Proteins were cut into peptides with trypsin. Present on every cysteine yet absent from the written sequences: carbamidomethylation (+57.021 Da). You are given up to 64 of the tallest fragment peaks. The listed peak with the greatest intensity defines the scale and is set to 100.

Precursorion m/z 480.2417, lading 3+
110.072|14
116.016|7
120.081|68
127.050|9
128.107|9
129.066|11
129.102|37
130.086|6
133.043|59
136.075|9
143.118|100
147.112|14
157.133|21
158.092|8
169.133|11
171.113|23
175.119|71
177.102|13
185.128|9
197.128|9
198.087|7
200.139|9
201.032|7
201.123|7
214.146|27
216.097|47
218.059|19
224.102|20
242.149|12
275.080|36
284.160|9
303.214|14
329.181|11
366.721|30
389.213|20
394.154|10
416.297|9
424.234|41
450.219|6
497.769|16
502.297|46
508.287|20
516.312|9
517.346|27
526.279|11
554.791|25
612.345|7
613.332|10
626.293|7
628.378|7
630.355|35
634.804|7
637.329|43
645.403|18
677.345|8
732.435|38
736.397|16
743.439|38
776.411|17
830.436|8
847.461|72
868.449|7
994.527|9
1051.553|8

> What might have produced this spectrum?
GLCGGFN[Deamidated]SQTIKR
Conf.: very high, 99%

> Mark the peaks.
120.081 imm. F | 133.043 imm. C(cam) | 143.118 a2+ | 158.092 y1-NH3+ | 171.113 b2+ | 175.119 y1+ | 198.087 internal SQ-H2O | 200.139 y3-NH3++ | 216.097 internal SQ | 218.059 internal CG | 275.080 internal CGG | 303.214 y2+ | 366.721 y6++ | 416.297 y3+ | 424.234 y7++ | 497.769 y8++ | 517.346 y4+ | 526.279 y9++ | 554.791 y10++ | 626.293 y11-NH3++ | 628.378 y5-NH3+ | 634.804 y11++ | 645.403 y5+ | 732.435 y6+ | 830.436 y7-NH3+ | 847.461 y7+ | 994.527 y8+ | 1051.553 y9+